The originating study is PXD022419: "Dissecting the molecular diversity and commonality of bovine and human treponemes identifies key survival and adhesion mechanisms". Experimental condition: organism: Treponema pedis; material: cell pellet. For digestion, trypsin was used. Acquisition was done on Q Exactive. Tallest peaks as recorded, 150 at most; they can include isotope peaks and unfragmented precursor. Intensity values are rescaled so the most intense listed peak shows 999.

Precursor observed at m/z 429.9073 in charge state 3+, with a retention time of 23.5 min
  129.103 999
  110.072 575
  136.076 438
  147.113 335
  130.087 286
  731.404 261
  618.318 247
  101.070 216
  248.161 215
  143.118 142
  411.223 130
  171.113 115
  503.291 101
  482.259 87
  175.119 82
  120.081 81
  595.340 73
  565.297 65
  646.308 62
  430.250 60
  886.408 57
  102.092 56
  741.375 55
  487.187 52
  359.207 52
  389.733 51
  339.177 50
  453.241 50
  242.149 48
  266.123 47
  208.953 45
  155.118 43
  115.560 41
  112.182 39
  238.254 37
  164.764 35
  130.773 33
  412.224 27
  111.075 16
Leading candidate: KAVEHQIAYTK 99%
Molecular formula: C58H94N16O17 | Share of listed intensity explained: 71% | Cleavages seen: 6 of 10 | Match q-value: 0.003 | Protein: Trans-2-enoyl-CoA reductase [NADH] (fabV, S5ZPF0) | Protein positions: 22-32
Fragment assignments:
147.113: y1
248.161: y2
411.223: y3
482.259: y4
595.340: y5
565.297: b5
129.103: y1-H2O
130.087: y1-NH3
143.118: internal AV-CO
171.113: internal AV
242.149: internal QI
266.123: internal HQ
101.070: immonium Q
110.072: immonium H
136.076: immonium Y
111.075: immonium H M+1
412.224: y3 M+1